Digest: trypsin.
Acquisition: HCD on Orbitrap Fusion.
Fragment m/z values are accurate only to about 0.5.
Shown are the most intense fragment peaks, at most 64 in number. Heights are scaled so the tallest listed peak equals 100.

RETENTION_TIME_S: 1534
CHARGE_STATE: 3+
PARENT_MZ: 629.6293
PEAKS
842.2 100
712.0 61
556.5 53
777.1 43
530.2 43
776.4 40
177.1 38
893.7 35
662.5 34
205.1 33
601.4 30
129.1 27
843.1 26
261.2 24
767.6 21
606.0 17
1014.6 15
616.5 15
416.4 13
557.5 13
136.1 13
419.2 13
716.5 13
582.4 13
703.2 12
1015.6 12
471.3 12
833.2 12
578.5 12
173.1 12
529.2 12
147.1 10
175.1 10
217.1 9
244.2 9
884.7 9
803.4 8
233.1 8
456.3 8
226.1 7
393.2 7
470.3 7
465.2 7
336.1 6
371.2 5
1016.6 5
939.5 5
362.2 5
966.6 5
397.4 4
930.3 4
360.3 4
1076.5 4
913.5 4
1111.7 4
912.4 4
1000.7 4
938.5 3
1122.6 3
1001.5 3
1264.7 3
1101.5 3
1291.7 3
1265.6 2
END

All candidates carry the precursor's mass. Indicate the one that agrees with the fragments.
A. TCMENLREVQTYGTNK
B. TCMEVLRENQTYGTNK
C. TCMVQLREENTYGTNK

B
In terms of matched b and y ions, the counts are 13 for A, 16 for B and 13 for C.

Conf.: high
Annotated peaks: 129.1 y1-H2O, 136.1 Y immonium, 147.1 y1, 177.1 a2, 205.1 b2, 244.2 y2-NH3, 261.2 y2, 336.1 b3, 362.2 y3, 419.2 y4, 465.2 b4, 530.2 b9-H2O 2+ or b9-NH3 2+, 582.4 y5, 606.0 y10 2+, 662.5 y11 2+, 712.0 y12 2+, 767.6 y13-H2O 2+, 776.4 y13 2+, 833.2 b7 or y14-H2O 2+, 842.2 y14 2+, 884.7 y15-H2O 2+, 893.7 y15 2+, 1076.5 b9